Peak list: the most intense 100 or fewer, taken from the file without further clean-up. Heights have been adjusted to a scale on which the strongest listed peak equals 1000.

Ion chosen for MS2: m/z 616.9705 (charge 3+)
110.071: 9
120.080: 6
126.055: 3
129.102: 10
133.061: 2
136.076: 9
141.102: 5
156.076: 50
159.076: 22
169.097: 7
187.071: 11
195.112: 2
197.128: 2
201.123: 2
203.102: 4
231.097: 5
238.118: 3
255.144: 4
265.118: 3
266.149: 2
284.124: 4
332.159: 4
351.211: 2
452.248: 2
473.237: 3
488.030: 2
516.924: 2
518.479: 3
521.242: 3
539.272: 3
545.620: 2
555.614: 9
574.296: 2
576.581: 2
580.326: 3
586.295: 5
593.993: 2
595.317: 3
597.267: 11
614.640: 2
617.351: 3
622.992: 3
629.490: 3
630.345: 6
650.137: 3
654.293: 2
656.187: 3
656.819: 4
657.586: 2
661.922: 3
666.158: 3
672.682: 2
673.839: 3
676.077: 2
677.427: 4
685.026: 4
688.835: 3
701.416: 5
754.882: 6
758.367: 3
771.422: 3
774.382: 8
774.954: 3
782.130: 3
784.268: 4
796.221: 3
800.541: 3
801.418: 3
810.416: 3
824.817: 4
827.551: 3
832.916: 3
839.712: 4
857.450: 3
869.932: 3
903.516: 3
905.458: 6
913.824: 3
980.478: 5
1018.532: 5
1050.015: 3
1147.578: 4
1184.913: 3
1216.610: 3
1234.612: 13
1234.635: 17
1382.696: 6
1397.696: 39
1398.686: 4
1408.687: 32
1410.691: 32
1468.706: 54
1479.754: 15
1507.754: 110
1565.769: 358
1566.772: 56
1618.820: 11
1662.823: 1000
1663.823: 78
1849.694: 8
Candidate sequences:
1. DAPPAYSELYRPSFVH, strong
Modified residues: none | Calculated monoisotopic mass: 1847.8842 Da | Error: +2.9 ppm | Explained intensity: 78% | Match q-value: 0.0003 | From protein: DAZ-associated protein 2 (DAZAP2, Q3T0K9) | Protein positions: 37-52 | Species: Bos taurus
Labelled peaks:
* 110.071 = imm(H)
* 120.080 = imm(F)
* 136.076 = imm(Y)
* 141.102 = internal AP-CO
* 156.076 = y1+
* 159.076 = a2+
* 169.097 = internal AP
* 187.071 = b2+
* 195.112 = internal PP
* 255.144 = y2+
* 266.149 = internal APP
* 284.124 = b3+
* 332.159 = internal PAY
* 574.296 = y9++
* 586.295 = y5+
* 597.267 = b6-H2O+
* 774.382 = y13-H2O++
* 905.458 = y7+
* 1147.578 = y9+
* 1216.610 = y10-H2O+
* 1234.612 = y10+
* 1468.706 = y12+
* 1565.769 = y13+
* 1566.772 = y13+ iso1
* 1662.823 = y14+
* 1663.823 = y14+ iso1

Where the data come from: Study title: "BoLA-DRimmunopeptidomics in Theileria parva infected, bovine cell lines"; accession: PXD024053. The sample material stems from Bos taurus. The spectra come from peptides that were not subjected to protease digestion.